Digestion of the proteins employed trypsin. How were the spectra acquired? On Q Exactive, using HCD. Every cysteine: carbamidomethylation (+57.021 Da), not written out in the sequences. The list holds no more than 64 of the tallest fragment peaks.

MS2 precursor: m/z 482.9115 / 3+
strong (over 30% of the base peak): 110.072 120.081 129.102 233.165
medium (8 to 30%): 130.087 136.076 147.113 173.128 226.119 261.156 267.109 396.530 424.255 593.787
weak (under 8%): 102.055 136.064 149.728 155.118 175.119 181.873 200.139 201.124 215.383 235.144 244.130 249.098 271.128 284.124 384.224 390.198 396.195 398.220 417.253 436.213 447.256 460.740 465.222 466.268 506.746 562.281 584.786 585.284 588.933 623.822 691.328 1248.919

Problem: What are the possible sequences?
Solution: {"FIHETKEDSVNK": "very strong"}

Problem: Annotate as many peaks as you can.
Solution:
* 102.055 = imm(E)
* 110.072 = imm(H)
* 120.081 = imm(F)
* 129.102 = y1-H2O
* 130.087 = y1-NH3
* 147.113 = y1
* 233.165 = a2
* 244.130 = y2-NH3
* 249.098 = internal HE-H2O
* 261.156 = b2
* 267.109 = internal HE
* 396.195 = y10+++
* 398.220 = b3
* 447.256 = y4
* 460.740 = y8++
* 562.281 = y5
* 584.786 = b10-H2O++
* 585.284 = b10-NH3++
* 593.787 = b10++
* 691.328 = y6